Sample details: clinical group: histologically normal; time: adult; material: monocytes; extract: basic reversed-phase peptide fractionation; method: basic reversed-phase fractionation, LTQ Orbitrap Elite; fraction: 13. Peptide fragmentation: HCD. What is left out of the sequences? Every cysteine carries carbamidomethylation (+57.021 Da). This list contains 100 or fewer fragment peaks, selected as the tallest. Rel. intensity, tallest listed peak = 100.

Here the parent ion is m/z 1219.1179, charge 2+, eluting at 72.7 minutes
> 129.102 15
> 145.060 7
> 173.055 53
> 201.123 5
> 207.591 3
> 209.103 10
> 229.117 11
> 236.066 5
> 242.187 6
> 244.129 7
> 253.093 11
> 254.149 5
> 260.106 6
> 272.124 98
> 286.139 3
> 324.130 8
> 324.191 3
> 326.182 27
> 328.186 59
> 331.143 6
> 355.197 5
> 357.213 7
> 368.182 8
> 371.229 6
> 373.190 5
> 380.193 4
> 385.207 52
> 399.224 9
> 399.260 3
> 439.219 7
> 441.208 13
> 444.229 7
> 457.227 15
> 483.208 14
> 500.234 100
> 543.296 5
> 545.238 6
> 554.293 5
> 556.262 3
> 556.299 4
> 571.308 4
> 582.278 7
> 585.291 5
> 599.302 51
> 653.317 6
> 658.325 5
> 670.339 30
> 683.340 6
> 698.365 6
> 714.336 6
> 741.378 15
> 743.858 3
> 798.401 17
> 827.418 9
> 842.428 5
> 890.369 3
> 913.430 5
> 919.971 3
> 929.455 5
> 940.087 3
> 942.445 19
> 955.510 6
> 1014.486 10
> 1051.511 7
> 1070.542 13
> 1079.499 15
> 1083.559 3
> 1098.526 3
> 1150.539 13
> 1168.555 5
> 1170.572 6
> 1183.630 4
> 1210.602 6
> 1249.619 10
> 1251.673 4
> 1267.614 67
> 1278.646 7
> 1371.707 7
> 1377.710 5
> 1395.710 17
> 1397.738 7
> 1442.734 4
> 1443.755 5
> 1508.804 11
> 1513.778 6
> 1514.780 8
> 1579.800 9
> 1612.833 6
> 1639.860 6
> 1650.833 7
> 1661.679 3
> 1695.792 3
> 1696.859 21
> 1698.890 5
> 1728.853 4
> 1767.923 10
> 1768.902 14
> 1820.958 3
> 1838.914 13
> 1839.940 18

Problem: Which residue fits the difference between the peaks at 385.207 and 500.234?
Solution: Spacing 115.027 -> aspartate (D), residue mass 115.027.

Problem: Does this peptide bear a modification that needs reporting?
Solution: Yes. Modification list: carbamylation on the N-terminus.

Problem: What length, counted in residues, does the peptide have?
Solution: Residue count: 23.

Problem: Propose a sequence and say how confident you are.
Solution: [Carbamyl]-EVLDVAAGMIKPGVTTEEIDHAV
Confidence: 99%
Close rivals: none in contention

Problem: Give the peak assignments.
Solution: 326.18 is y3 +HAV; 441.21 is y4 +D; 554.29 is y5 +I; 683.34 is y6 +E; 913.43 is y8 +TE; 1014.49 is y9 +T; 1170.57 is y11 +GV; 1267.61 is y12 +P; 1395.71 is y13 +K; 698.37 is y13++; 1508.80 is y14 +I; 1696.86 is y16 +GM; 1838.91 is y18 +AA; 919.97 is y18++; 1083.56 is y21++ +LDV; 173.06 is b1 +[Carbamyl]-E; 272.12 is b2 +V; 385.21 is b3 +L; 500.23 is b4 +D; 599.30 is b5 +V; 670.34 is b6 +A; 741.38 is b7 +A; 798.40 is b8 +G; 1249.62 is y12-H2O; 1377.71 is y13-H2O; 145.06 is a1; 244.13 is a2; 357.21 is a3; 571.31 is a5; 1210.60 is precursor-NH3++; 201.12 is internal VT; 209.10 is internal HA; 229.12 is internal LD; 242.19 is internal IK; 253.09 is internal DH; 254.15 is internal PGV; 260.11 is internal AGM; 286.14 is internal DVA; 324.13 is internal DHA; 328.19 is internal VLD; 331.14 is internal AAGM; 355.20 is internal PGVT; 373.19 is internal AGMI; 399.22 is internal LDVA; 585.29 is internal PGVTTE

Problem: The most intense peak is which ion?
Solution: m/z 500.234 corresponds to b4, i.e. the first 4 residues (EVLD), charge 1+.